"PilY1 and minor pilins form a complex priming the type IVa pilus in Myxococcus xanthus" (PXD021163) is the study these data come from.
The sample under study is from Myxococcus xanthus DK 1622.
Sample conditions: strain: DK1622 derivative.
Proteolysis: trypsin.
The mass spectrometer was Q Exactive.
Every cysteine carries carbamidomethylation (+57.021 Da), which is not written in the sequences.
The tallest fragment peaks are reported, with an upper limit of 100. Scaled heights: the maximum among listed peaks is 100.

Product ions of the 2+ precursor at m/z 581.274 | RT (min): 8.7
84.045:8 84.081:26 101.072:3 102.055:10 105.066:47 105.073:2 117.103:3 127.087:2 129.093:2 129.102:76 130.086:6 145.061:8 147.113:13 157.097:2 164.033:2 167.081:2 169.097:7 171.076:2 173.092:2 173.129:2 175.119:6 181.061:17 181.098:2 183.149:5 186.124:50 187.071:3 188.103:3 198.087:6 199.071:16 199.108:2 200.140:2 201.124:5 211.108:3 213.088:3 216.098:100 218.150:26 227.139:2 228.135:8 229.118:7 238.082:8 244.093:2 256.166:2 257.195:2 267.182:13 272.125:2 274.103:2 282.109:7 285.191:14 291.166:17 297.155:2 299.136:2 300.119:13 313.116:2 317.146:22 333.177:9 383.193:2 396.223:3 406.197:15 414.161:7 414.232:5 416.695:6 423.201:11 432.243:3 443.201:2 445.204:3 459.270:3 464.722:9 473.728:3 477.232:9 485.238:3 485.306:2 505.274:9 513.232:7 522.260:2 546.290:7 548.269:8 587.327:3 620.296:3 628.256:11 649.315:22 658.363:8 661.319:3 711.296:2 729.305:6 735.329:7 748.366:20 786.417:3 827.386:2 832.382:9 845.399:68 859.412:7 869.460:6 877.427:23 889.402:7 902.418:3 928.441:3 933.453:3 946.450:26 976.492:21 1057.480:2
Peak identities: 84.045: immonium Q-NH3 | 84.081: immonium K-NH3 | 101.072: immonium Q | 129.102: y(1)-H2O | 130.086: y(1)-NH3 | 147.113: y(1) | 188.103: a(2) | 198.087: b(2)-H2O | 199.071: b(2)-NH3 | 200.140: y(2)-H2O | 201.124: y(2)-NH3 | 216.098: b(2) | 218.150: y(2) | 299.136: b(3)-H2O | 300.119: b(3)-NH3 | 317.146: b(3) | 333.177: y(3) | 414.161: internal-PSDN | 414.232: y(4)-H2O | 423.201: y(8)(2+) | 432.243: y(4) | 464.722: y(9)-H2O(2+) | 473.728: y(9)(2+) | 513.232: internal-PSDNV | 546.290: y(5) | 628.256: internal-PSDNVD | 661.319: y(6) | 827.386: y(8)-H2O | 845.399: y(8) | 928.441: y(9)-H2O | 946.450: y(9) | 1057.480: y(10)-NH3
ID: SQTPSDNVDAK
Posterior probability: 0.99
Formula: C46H76N14O21
Theoretical neutral mass: 1160.5309 Da
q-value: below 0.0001
Neutral mass: 1160.533 Da
Residues whose order the peaks leave open: S1-Q2, P4-S5
Further peaks fit a co-eluting peptide: GKVEVTAADGSK (2+, m/z 581.31): 186.124: b(2) | 285.191: b(3) | 291.166: y(3) | 477.232: y(5) | 548.269: y(6) | 649.315: y(7) | 877.427: y(9) | 976.492: y(10)